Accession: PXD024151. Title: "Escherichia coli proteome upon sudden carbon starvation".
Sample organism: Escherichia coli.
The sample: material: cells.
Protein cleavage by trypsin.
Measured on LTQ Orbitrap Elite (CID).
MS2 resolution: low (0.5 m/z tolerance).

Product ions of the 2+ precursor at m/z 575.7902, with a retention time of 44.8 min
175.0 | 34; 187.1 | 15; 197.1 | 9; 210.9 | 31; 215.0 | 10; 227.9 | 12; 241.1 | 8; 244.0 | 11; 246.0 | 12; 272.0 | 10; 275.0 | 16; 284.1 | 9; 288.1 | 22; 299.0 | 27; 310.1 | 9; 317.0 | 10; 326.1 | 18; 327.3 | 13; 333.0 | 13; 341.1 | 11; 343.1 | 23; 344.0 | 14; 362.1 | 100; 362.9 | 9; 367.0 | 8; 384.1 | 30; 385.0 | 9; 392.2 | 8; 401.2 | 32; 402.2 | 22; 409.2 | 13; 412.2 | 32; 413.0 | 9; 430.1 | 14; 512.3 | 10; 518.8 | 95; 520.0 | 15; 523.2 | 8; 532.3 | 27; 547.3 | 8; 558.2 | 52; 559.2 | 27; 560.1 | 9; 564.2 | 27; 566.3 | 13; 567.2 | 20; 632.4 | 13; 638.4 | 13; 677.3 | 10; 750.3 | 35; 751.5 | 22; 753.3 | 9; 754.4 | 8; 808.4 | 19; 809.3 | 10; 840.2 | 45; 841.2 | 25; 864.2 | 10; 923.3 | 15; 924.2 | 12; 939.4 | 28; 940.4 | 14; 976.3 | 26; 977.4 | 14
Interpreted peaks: 175.0 is y1 | 326.1 is b3-NH3 | 343.1 is b3 | 384.1 is y3-NH3 | 385.0 is y3-NH3 isotope | 401.2 is y3 | 547.3 is y4-NH3 | 564.2 is y4 | 677.3 is y5 | 750.3 is b6 | 751.5 is b6 isotope | 808.4 is y6 | 809.3 is y6 isotope | 923.3 is y7 | 976.3 is b8 | 977.4 is b8 isotope
Sequence: ARDMLYPER (0.99)
Modified residues: none
Chemical formula: C49H79N15O15S
Calculated monoisotopic mass: 1149.5601 Da
Mass error: +5.0 ppm
Matched intensity: 26%
Bonds covered: 6 of 8
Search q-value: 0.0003
Protein: RNA polymerase-associated protein RapA (rapA, P60241)
Position in protein: 464-472
Protein's organism: Escherichia coli
Measured neutral mass: 1149.566 Da
Order taken from the database: A1-R2, P7-E8